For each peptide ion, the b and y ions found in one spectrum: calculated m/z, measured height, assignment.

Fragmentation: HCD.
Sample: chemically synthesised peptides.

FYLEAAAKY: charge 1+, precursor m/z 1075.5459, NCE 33
310.176 ... 522 <y2>
311.139 ... 999 <b2>
381.213 ... 290 <y3>
424.223 ... 439 <b3>
452.250 ... 300 <y4>
523.287 ... 341 <y5>
553.266 ... 364 <b4>
624.303 ... 400 <b5>
652.330 ... 197 <y6>
695.340 ... 523 <b6>
765.414 ... 156 <y7>
766.377 ... 173 <b7>
894.472 ... 44 <b8>
928.477 ... 36 <y8>

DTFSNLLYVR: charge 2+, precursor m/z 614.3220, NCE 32
175.119 ... 227 <y1>
217.082 ... 246 <b2>
274.187 ... 162 <y2>
332.213 ... 2 <y5++>
364.150 ... 41 <b3>
389.235 ... 3 <y6++>
432.751 ... 2 <y7++>
437.251 ... 593 <y3>
451.182 ... 35 <b4>
506.285 ... 13 <y8++>
550.335 ... 708 <y4>
565.225 ... 12 <b5>
663.419 ... 350 <y5>
678.309 ... 63 <b6>
777.462 ... 470 <y6>
791.393 ... 7 <b7>
864.494 ... 999 <y7>
1011.562 ... 453 <y8>

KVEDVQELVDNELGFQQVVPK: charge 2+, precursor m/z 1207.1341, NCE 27
147.113 ... 43 <y1>
228.171 ... 21 <b2>
244.166 ... 999 <y2>
343.234 ... 365 <y3>
357.213 ... 79 <b3>
442.302 ... 79 <y4>
472.240 ... 209 <b4>
570.361 ... 110 <y5>
571.309 ... 205 <b5>
698.420 ... 111 <y6>
699.367 ... 156 <b6>
699.841 ... 17 <b12++>
756.383 ... 12 <b13++>
784.894 ... 9 <b14++>
828.410 ... 215 <b7>
845.488 ... 52 <y7>
858.428 ... 20 <b15++>
902.509 ... 250 <y8>
922.457 ... 40 <b16++>
941.494 ... 282 <b8>
986.487 ... 150 <b17++>
1015.594 ... 130 <y9>
1029.031 ... 15 <y18++>
1036.021 ... 153 <b18++>
1040.562 ... 377 <b9>
1085.555 ... 125 <b19++>
1093.552 ... 7 <y19++>
1134.081 ... 8 <b20++>
1143.087 ... 12 <y20++>
1144.636 ... 64 <y10>
1155.589 ... 235 <b10>
1258.679 ... 201 <y11>
1269.632 ... 46 <b11>
1373.706 ... 248 <y12>
1398.675 ... 74 <b12>
1472.774 ... 158 <y13>
1511.759 ... 118 <b13>
1568.780 ... 38 <b14>
1585.858 ... 98 <y14>
1714.901 ... 59 <y15>
1842.960 ... 60 <y16>
1843.907 ... 98 <b16>
1942.028 ... 37 <y17>
1971.966 ... 21 <b17>

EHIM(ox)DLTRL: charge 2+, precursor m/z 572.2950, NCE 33
132.102 ... 13 <y1>
267.109 ... 999 <b2>
288.203 ... 56 <y2>
380.193 ... 309 <b3>
382.702 ... 8 <y6++>
389.251 ... 163 <y3>
439.244 ... 18 <y7++>
502.335 ... 359 <y4>
506.748 ... 152 <b8++>
507.774 ... 321 <y8++>
527.228 ... 19 <b4>
617.362 ... 346 <y5>
642.255 ... 28 <b5>
755.339 ... 15 <b6>
764.397 ... 560 <y6>
877.481 ... 457 <y7>
1014.540 ... 3 <y8>

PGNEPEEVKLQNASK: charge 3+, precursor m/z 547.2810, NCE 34
147.113 ... 235 <y1>
155.081 ... 288 <b2>
234.145 ... 295 <y2>
269.124 ... 337 <b3>
305.182 ... 117 <y3>
330.687 ... 16 <y6++>
394.735 ... 186 <y7++>
398.167 ... 661 <b4>
419.225 ... 202 <y4>
444.269 ... 129 <y8++>
495.220 ... 47 <b5>
508.790 ... 54 <y9++>
547.280 ... 912 <b10++>
547.283 ... 912 <y5>
573.312 ... 58 <y10++>
611.309 ... 23 <b11++>
621.838 ... 999 <y11++>
624.262 ... 149 <b6>
660.367 ... 687 <y6>
668.331 ... 46 <b12++>
686.359 ... 49 <y12++>
703.849 ... 21 <b13++>
743.381 ... 85 <y13++>
747.365 ... 8 <b14++>
753.305 ... 238 <b7>
771.892 ... 417 <y14++>
788.462 ... 428 <y7>
852.373 ... 123 <b8>
887.531 ... 160 <y8>
980.468 ... 23 <b9>
1016.573 ... 118 <y9>
1093.552 ... 10 <b10>
1145.616 ... 56 <y10>
1221.611 ... 6 <b11>
1242.669 ... 181 <y11>
1371.711 ... 7 <y12>

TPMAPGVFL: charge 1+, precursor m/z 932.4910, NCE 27
401.185 ... 137 <b4>
532.313 ... 999 <y5>
603.350 ... 137 <y6>
654.328 ... 326 <b7>
801.396 ... 184 <b8>

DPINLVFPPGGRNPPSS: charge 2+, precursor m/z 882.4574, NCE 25
213.087 ... 23 <b2>
290.135 ... 5 <y3>
326.171 ... 52 <b3>
387.187 ... 97 <y4>
440.214 ... 136 <b4>
483.244 ... 31 <y10++>
501.230 ... 10 <y5>
553.298 ... 345 <b5>
556.778 ... 10 <y11++>
652.366 ... 437 <b6>
657.331 ... 10 <y6>
689.367 ... 15 <b13++>
714.353 ... 17 <y7>
719.875 ... 7 <y14++>
737.894 ... 17 <b14++>
786.420 ... 8 <b15++>
799.435 ... 353 <b7>
824.944 ... 8 <y16++>
829.936 ... 15 <b16++>
868.427 ... 78 <y9>
896.488 ... 18 <b8>
965.480 ... 999 <y10>
1050.562 ... 5 <b10>
1112.548 ... 445 <y11>
1211.617 ... 119 <y12>
1263.684 ... 6 <b12>
1324.701 ... 27 <y13>
1377.727 ... 22 <b13>
1438.744 ... 21 <y14>

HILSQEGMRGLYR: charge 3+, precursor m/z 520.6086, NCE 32
175.119 ... 112 <y1>
251.150 ... 185 <b2>
332.698 ... 18 <y5++>
426.729 ... 80 <y7++>
451.266 ... 19 <y3>
555.280 ... 20 <y9++>
598.796 ... 136 <y10++>
655.338 ... 999 <y11++>
711.880 ... 453 <y12++>

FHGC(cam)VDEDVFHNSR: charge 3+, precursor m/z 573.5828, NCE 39
175.119 ... 484 <y1>
257.130 ... 532 <y4++>
262.151 ... 162 <y2>
285.135 ... 999 <b2>
330.664 ... 134 <y5++>
342.156 ... 166 <b3>
376.194 ... 495 <y3>
502.187 ... 131 <b4>
513.253 ... 806 <y4>
660.321 ... 762 <y5>
716.282 ... 61 <b6>
759.390 ... 262 <y6>
874.417 ... 198 <y7>
960.352 ... 173 <b8>
1003.459 ... 219 <y8>
1118.486 ... 250 <y9>
1217.555 ... 60 <y10>

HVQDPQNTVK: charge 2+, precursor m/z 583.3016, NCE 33
147.113 ... 218 <y1>
237.135 ... 859 <b2>
246.181 ... 93 <y2>
347.229 ... 61 <y3>
353.169 ... 43 <b6++>
365.193 ... 75 <b3>
410.191 ... 78 <b7++>
460.715 ... 147 <b8++>
461.272 ... 85 <y4>
480.220 ... 577 <b4>
577.273 ... 29 <b5>
686.383 ... 999 <y6>
705.331 ... 208 <b6>
801.410 ... 153 <y7>
819.374 ... 91 <b7>
920.422 ... 115 <b8>
929.469 ... 568 <y8>
1019.490 ... 58 <b9>
1028.537 ... 333 <y9>